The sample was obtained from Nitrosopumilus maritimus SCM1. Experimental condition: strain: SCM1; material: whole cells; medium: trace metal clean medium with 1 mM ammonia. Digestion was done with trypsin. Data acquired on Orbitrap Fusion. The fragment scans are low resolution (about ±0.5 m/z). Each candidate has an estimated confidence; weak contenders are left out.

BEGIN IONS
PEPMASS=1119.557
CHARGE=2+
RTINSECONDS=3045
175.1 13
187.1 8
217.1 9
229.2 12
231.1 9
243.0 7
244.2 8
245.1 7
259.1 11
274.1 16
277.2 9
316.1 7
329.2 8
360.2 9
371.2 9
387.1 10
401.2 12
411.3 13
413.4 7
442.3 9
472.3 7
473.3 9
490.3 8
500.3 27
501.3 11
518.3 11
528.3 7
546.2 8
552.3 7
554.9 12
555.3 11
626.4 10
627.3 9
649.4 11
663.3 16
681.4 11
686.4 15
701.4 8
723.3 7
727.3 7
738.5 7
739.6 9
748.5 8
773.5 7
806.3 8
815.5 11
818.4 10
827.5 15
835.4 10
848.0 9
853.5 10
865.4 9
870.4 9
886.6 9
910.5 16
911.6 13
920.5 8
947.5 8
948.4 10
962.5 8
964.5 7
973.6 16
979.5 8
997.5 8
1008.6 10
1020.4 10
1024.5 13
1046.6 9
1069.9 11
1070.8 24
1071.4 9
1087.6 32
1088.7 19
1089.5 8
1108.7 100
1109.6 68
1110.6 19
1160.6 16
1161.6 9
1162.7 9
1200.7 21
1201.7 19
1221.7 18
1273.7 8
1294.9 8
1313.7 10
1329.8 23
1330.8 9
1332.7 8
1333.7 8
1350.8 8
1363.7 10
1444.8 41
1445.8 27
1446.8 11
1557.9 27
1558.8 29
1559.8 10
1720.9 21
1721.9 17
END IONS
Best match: EGSMLYLDEINSAEADVLLR
ID confidence: high
Mods: none
Molecular formula: C96H156N24O35S
Theoretical neutral mass: 2237.0886 Da
Bonds covered: 14 of 19
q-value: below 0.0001
Taxon: Nitrosopumilus maritimus
Precursor neutral mass: 2237.099 Da
Order not shown by the fragments: E1-G2, M4-L5, A15-V17
Matched peaks:
175.1	y1
401.2	y3
686.4	y6
815.5	y7
886.6	y8
973.6	y9
1087.6	y10
1200.7	y11
1329.8	y12
1444.8	y13
1557.9	y14
1720.9	y15
187.1	b2
274.1	b3
518.3	b5
681.4	b6
387.1	b4-H2O
663.3	b6-H2O
1020.4	b9-H2O
490.3	a5
500.3	y4 or b5-H2O
1088.7	y10 M+1
1201.7	y11 M+1
1330.8	y12 M+1
1445.8	y13 M+1
1558.8	y14 M+1
1721.9	y15 M+1